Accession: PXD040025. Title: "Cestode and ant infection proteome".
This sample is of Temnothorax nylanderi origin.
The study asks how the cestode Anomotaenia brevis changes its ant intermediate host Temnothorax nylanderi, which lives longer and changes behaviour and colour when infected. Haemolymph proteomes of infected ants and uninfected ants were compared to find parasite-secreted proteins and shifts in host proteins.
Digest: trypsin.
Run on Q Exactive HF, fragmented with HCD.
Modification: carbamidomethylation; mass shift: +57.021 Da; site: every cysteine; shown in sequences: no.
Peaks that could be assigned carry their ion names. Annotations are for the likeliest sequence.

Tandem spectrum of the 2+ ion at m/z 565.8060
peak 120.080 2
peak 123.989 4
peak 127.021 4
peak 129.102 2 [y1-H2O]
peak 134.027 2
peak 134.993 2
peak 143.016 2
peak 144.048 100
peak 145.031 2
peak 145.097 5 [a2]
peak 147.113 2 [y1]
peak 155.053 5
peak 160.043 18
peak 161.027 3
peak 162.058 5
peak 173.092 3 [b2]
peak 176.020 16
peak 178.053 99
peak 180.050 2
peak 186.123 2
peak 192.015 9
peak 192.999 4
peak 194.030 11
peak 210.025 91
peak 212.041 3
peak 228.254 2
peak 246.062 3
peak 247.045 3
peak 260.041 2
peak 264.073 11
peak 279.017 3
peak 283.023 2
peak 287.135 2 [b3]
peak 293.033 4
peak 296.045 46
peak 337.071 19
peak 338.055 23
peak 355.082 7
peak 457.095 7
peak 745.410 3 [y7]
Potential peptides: {"TANVEAVDIAK": "90%"}
Molecular formula: C48H83N13O18; Monoisotopic mass: 1129.5979 Da; Mass error: -0.4 ppm; Bond coverage: 4 of 10; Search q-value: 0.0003; Observed mass: 1129.597 Da